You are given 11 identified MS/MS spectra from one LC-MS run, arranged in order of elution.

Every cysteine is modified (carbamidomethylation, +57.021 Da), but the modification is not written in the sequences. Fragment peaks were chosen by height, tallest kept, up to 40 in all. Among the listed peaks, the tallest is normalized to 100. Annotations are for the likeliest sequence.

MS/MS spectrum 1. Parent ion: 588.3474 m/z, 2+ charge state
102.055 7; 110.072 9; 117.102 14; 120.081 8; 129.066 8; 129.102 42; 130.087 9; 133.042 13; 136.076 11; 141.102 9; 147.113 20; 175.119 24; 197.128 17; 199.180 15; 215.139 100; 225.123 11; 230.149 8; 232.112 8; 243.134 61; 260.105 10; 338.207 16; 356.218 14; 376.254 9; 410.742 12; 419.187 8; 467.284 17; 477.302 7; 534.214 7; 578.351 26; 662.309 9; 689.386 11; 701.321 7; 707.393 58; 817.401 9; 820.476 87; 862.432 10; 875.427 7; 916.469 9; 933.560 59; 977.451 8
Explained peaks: y1 +K = 147.113; y3 +TK = 376.254; y4 +T = 477.302; y5 +T = 578.351; y6 +E = 707.393; y7 +L = 820.476; y7++ = 410.742; y8 +I = 933.560; y8++ = 467.284; b2 +EI = 243.134; b3 +I = 356.218; y1-H2O = 129.102; y1-NH3 = 130.087; y6-H2O = 689.386; b2-H2O = 225.123; b3-H2O = 338.207; a1 = 102.055; a2 = 215.139; internal TK = 230.149
Peptide: EIILETTTKK
Confidence in the match: high, 99%
Lower-ranked matches: nothing close
Precursor neutral mass: 1174.680 Da
Stretches of unproven order: E1-I2, T8-K9

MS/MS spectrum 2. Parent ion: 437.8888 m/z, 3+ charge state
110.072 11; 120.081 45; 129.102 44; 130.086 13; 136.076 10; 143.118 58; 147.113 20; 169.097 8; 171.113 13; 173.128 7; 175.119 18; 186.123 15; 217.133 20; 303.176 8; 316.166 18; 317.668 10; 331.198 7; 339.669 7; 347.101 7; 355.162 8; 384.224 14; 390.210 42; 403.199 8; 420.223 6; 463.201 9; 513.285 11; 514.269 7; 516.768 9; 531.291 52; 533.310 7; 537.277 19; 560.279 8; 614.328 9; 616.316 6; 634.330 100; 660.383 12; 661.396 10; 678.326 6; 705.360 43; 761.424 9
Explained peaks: y1 +R = 175.119; y3 +AG = 303.176; y4 +S = 390.210; y5 +F = 537.277; y6 +P = 634.330; y6++ = 317.668; b4 = 384.224; b5 +F = 531.291; b6 +M(+15.99) = 678.326; b6++ = 339.669; y6-H2O = 616.316; b5-H2O = 513.285; b5-NH3 = 514.269; b6-CH4SO = 614.328; internal PA = 169.097; internal PAF = 316.166; internal SPAF = 403.199; internal PAFM(+15.99) = 463.201; imm(F) = 120.081
Peptide: KSPAFM(+15.99)PFSAGR
Confidence in the match: high, 99%
Lower-ranked matches: nothing close
Precursor neutral mass: 1310.645 Da
Stretches of unproven order: K1-A4, A10-G11

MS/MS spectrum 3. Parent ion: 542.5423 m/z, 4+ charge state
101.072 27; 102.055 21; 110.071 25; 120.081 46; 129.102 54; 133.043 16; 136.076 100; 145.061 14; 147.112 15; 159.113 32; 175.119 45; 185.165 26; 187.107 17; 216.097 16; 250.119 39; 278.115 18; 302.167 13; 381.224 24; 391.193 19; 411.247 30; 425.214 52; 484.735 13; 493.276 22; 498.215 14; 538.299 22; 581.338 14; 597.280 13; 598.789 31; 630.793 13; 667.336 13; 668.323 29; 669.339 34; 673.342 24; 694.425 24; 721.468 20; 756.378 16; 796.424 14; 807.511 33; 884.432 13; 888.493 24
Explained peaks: y1 +R = 175.119; y3 +HV = 411.247; y5 +FD = 673.342; y10++ = 630.793; b2 +VS = 187.107; y6-CH4SO = 756.378; y7-CH4SO = 884.432; a2 = 159.113; internal SGA = 216.097; imm(Q) = 101.072; imm(H) = 110.071; imm(F) = 120.081
Peptide: VSGALIRPLPSQQM(+15.99)FDHVR
Confidence in the match: fairly high, 90%
Lower-ranked matches: nothing close
Precursor neutral mass: 2166.140 Da
Stretches of unproven order: V1-S2, G3-L9, P10-M14, F15-D16, H17-V18
Probable co-eluting peptide: NYLLSLPHK, 2+, precursor 542.81. Ions: y1 = 147.112; b2 = 278.115; y3 = 381.224; y5 = 581.338; y6 = 694.425; y7 = 807.511

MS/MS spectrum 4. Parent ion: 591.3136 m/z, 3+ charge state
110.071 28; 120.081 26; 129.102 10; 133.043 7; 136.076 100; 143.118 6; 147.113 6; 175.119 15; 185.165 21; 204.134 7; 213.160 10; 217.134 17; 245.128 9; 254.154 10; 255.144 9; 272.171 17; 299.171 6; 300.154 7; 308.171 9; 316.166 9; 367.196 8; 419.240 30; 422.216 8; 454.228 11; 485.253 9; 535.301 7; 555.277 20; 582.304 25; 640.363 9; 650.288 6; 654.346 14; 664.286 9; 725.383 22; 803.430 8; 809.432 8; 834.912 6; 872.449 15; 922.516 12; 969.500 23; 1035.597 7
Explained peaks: y1 +K = 147.113; y2 +G = 204.134; y3 +Y = 367.196; y4 +S = 454.228; y5 +T = 555.277; y6 +V = 654.346; y7 +A = 725.383; y8 +F = 872.449; y9 +P = 969.500; y9++ = 485.253; b2 +VL = 213.160; b6 = 640.363; b7 +Y = 803.430; y1-H2O = 129.102; a2 = 185.165; internal PF-CO = 217.134; internal PF = 245.128; internal GLQ = 299.171; internal LEG = 300.154; internal PFA = 316.166; imm(F) = 120.081; imm(Y) = 136.076
Peptide: VLEGLQYPFAVTSYGK
Confidence in the match: high, 99%
Lower-ranked matches: nothing close
Precursor neutral mass: 1770.919 Da
Stretches of unproven order: V1-L2, E3-Q6

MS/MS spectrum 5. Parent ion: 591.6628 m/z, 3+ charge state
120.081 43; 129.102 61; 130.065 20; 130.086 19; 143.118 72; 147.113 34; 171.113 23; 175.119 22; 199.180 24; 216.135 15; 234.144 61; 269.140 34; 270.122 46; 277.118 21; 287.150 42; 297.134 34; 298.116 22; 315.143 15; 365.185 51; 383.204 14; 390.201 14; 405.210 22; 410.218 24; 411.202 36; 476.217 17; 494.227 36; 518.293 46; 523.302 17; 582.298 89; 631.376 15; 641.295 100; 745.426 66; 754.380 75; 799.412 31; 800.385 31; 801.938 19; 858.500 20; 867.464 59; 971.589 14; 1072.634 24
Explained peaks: y1 +R = 175.119; y3 +TE = 405.210; y4 +L = 518.293; y5 +I = 631.376; y6 +N = 745.426; y7 +I = 858.500; y8 +L = 971.589; y9 +T = 1072.634; y14++ = 801.938; b2 +GL = 171.113; a2 = 143.118
Peptide: GLGTDEKTLINILTER
Confidence in the match: high, 99%
Lower-ranked matches: nothing close
Precursor neutral mass: 1771.967 Da
Stretches of unproven order: G1-L2, G3-K7, T14-E15

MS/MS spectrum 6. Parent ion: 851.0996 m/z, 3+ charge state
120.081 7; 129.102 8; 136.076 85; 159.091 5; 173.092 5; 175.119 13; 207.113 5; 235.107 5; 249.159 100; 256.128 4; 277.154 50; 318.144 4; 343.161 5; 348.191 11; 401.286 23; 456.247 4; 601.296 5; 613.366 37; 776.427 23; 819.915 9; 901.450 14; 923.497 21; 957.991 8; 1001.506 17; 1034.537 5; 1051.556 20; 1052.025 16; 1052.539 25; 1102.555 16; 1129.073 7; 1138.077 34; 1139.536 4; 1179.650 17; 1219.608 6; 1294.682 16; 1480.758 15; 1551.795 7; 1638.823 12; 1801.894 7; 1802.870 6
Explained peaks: y1 +R = 175.119; y3 +LI = 401.286; y5 +PD = 613.366; y6 +Y = 776.427; y7 +F = 923.497; y8 +Q = 1051.556; y9 +K = 1179.650; y10 +D = 1294.682; y11 +W = 1480.758; y12 +A = 1551.795; y13 +S = 1638.823; y13++ = 819.915; y14 +Y = 1801.894; y14++ = 901.450; y15++ +L = 957.991; y16++ +S = 1001.506; y17++ +T = 1052.025; y18++ +T = 1102.555; y19++ +A = 1138.077; y20++ +Y = 1219.608; b2 +LY = 277.154; b3 +A = 348.191; y8-NH3 = 1034.537; y19-H2O++ = 1129.073; a2 = 249.159; internal AT = 173.092; internal YA-CO = 207.113; internal YA = 235.107; imm(F) = 120.081; imm(Y) = 136.076; imm(W) = 159.091
Peptide: LYATTSLYSAWDKQFYPDLIR
Confidence in the match: high, 99%
Lower-ranked matches: nothing close
Precursor neutral mass: 2550.277 Da
Stretches of unproven order: P17-D18

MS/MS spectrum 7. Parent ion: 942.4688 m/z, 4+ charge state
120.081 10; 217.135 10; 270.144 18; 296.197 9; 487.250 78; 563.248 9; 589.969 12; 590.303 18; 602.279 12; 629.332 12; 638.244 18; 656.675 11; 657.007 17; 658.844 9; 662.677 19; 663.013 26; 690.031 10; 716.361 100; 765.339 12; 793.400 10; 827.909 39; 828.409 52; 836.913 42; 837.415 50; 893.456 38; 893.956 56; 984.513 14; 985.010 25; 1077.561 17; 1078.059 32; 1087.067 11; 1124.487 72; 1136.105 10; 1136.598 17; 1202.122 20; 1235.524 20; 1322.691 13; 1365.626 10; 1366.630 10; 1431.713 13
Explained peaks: y4 = 487.250; y5 +D = 602.279; y6 +Y = 765.339; y9 +PFD = 1124.487; y11 +LQ = 1365.626; b11++ = 658.844; b12 +D = 1431.713; b12++ = 716.361; b14++ +PG = 793.400; b15++ +S = 836.913; b16++ +I = 893.456; b18+++ +VT = 662.677; b21++ +VSV = 1136.105; y10-NH3 = 1235.524; b15-H2O++ = 827.909; b18-H2O++ = 984.513; b20-H2O++ = 1077.561; b20-NH3++ = 1078.059; internal PFDYD = 638.244; imm(F) = 120.081; b18+++ iso1 = 663.013; b15-H2O++ iso1 = 828.409; b15++ iso1 = 837.415; b16++ iso1 = 893.956; b18-H2O++ iso1 = 985.010; b21++ iso1 = 1136.598; y11 iso1 = 1366.630
Peptide: RYCVRPNSGIIDPGSIVTVSVMLQPFDYDPNEK
Confidence in the match: fairly high, 90%
Lower-ranked matches: nothing close
Precursor neutral mass: 3765.846 Da
Stretches of unproven order: R1-I11, P13-G14, V17-T18, V19-V21, L23-Q24, P25-D27, P30-K33

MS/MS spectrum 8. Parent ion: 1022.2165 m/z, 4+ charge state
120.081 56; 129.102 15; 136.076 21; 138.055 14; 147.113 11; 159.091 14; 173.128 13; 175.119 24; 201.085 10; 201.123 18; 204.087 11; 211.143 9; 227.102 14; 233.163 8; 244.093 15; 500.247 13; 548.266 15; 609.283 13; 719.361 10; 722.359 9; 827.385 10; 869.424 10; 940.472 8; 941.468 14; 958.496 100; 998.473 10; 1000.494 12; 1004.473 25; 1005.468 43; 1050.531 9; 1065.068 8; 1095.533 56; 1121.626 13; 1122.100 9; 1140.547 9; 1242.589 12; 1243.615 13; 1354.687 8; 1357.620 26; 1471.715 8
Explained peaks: y1 +R = 175.119; y5 = 609.283; y6 +L = 722.359; y7 +F = 869.424; y8 +E = 998.473; y9 +P = 1095.533; y9++ = 548.266; y10 +F = 1242.589; y11 +D = 1357.620; b2 +SL = 201.123; b5 +GQN = 500.247; b8 +PTE = 827.385; b11 +AEL = 1140.547; a2 = 173.128; internal EA = 201.085; internal PE = 227.102; internal QD = 244.093; imm(F) = 120.081
Peptide: SLGQNPTEAELQDM(+15.99)INEVDADGNGTIDFPEFLTMMAR
Confidence in the match: fairly high, 90%
Lower-ranked matches: nothing close
Precursor neutral mass: 4084.837 Da
Stretches of unproven order: S1-L2, G3-N5, P6-E8, A9-L11, Q12-I26, T33-A36

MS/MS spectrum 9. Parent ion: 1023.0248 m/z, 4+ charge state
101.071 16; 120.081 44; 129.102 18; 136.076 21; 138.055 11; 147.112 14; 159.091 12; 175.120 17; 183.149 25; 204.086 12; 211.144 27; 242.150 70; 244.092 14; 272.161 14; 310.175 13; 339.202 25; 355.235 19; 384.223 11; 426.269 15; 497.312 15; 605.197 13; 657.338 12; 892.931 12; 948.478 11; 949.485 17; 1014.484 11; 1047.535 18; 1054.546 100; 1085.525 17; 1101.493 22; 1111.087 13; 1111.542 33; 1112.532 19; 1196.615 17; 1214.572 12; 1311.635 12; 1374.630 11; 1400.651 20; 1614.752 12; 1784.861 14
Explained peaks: y1 +K = 147.112; y2 +Y = 310.175; y7 = 948.478; y8 +H = 1085.525; y9 +E = 1214.572; y10 +W = 1400.651; y12 +DV = 1614.752; y14 +GI = 1784.861; y14++ = 892.931; y15++ +L = 949.485; y17++ +PL = 1054.546; y18++ +I = 1111.087; b2 +LQ = 242.150; b3 +I = 355.235; b4 +A = 426.269; b5 +A = 497.312; b6 +C = 657.338; b10 = 1101.493; b12 +PL = 1311.635; y1-H2O = 129.102; internal PL-CO = 183.149; internal PL = 211.144; internal QD = 244.092; internal TGL = 272.161; internal PLQ = 339.202; internal QIAA = 384.223; imm(Q) = 101.071; imm(Y) = 136.076; imm(W) = 159.091
Peptide: LQIAACSNQDPLQGTTGLIPLLGIDVWEHAYYLQYK
Confidence in the match: high, 99%
Lower-ranked matches: nothing close
Precursor neutral mass: 4088.070 Da
Stretches of unproven order: L1-Q2, S7-D10, P11-L12, Q13-L18, P20-L21, G23-I24, D25-V26, A30-Q34

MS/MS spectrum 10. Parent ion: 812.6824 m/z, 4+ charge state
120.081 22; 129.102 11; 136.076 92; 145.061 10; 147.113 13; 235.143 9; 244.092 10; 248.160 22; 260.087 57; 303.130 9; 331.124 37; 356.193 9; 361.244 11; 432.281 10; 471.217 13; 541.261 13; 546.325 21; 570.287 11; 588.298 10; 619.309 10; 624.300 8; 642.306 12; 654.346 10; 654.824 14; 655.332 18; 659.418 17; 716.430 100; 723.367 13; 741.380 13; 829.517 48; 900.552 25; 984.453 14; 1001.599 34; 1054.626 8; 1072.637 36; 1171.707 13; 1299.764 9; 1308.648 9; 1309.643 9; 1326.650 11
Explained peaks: y1 +K = 147.113; y2 +T = 248.160; y3 +L = 361.244; y4 +A = 432.281; y5 +N = 546.325; y7 +GL = 716.430; y8 +L = 829.517; y9 +A = 900.552; y10 +T = 1001.599; y11 +A = 1072.637; y12 +V = 1171.707; y14 +GA = 1299.764; b2 +SG = 145.061; b3 +D = 260.087; b4 +A = 331.124; b6 +PL = 541.261; b7 +T = 642.306; b8 +V = 741.380; b10 +NE = 984.453; b14 = 1326.650; y1-H2O = 129.102; y11-H2O = 1054.626; b7-H2O = 624.300; b8-H2O = 723.367; b14-H2O = 1308.648; a4 = 303.130; internal NE = 244.092; internal GLNA = 356.193; internal PLTVNE = 654.346; imm(Y) = 136.076; b14-H2O iso1 = 1309.643
Peptide: SGDAPLTVNELGTAYVSATTGAVATALGLNALTK
Confidence in the match: high, 99%
Lower-ranked matches: nothing close
Precursor neutral mass: 3246.700 Da
Stretches of unproven order: S1-G2, P5-L6, N9-E10, L11-A14, Y15-T20, G21-A22, G28-L29

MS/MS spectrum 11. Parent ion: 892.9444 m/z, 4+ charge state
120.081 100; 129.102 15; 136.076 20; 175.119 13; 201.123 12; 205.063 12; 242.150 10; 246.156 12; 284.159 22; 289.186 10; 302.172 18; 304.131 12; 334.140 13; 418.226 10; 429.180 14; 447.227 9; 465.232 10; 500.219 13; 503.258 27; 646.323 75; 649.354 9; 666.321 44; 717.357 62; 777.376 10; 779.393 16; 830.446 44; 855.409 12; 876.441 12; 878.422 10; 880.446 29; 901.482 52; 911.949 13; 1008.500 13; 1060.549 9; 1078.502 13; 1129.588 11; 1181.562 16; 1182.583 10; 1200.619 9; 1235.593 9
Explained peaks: y1 +R = 175.119; y2 +A = 246.156; y5 +GAE = 503.258; y6 +Y = 666.321; y7 +I = 779.393; y8 +T = 880.446; y9 +Q = 1008.500; b2 +GM(+15.99) = 205.063; b3 +V = 304.131; imm(Y) = 136.076
Peptide: GM(+15.99)VWNTDLVETLELQNLMLCALQTIYGAEAR
Confidence in the match: fairly high, 90%
Lower-ranked matches: nothing close
Precursor neutral mass: 3567.748 Da
Stretches of unproven order: G1-M2, W4-L22, G27-E29

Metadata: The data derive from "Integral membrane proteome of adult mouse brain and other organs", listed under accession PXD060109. Organism(s): Mus musculus. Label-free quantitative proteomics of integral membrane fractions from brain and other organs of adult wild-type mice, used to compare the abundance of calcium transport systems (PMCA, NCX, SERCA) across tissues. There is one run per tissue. Experimental condition: genotype: wild type; material: lung; extract: integral membrane fraction (carbonate-extracted); time: adult. The digestion used trypsin.